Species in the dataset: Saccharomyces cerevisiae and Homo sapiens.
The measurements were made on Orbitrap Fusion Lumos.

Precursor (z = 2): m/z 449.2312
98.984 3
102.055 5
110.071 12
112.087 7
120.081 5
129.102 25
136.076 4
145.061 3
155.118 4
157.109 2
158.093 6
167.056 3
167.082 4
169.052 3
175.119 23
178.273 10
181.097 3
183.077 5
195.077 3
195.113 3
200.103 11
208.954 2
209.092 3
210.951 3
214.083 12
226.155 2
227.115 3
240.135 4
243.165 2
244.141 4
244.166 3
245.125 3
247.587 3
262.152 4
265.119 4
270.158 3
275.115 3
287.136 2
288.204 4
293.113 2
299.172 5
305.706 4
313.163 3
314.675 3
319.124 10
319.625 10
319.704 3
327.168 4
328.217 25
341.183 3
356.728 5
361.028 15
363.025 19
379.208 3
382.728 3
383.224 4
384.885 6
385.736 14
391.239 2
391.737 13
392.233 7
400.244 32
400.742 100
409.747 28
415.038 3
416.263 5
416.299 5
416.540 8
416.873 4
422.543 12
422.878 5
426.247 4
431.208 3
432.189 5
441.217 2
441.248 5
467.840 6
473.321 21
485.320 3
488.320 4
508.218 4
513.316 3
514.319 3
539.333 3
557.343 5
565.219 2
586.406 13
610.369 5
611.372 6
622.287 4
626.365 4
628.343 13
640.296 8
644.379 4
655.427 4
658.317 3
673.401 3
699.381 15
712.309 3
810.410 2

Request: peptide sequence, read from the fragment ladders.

From precursor m/z 449.2312 and charge 2+, the neutral mass comes to 896.448 Da.

We read the y series from the C-terminus, starting from water plus a proton (19.018):
y1 175.119: +156.101 = R
y2 288.204: +113.085 = L/I
y3 416.299: +128.095 = K
y4 473.321: +57.022 = G
y5 586.406: +113.085 = L/I
The whole peptide (MH+) lies 311.05 above the last y ion, matching residues not identified by this step

That gives <gap 311.05>LGKLR; these steps do not settle the rest. Mass does not tell L from I, so L stands for either.

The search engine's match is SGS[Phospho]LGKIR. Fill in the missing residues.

SGS[Phospho] accounts for the 311.05 gap (calc. 311.052).
Total: 896.448 Da calculated, 896.448 Da from the precursor.

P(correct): 99%
Peak assignments: 175.119: y1, 288.204: y2, 416.299: y3, 473.321: y4, 586.406: y5, 145.061: b2, 157.109: y1-H2O, 158.093: y1-NH3, 655.427: y6-H3PO4, 328.217: y6-H3PO4 2+, 356.728: y7-H3PO4 2+, 214.083: b3-H3PO4, 327.168: b4-H3PO4, 400.244: precursor-H3PO4 2+, 112.087: Imm-R-NH3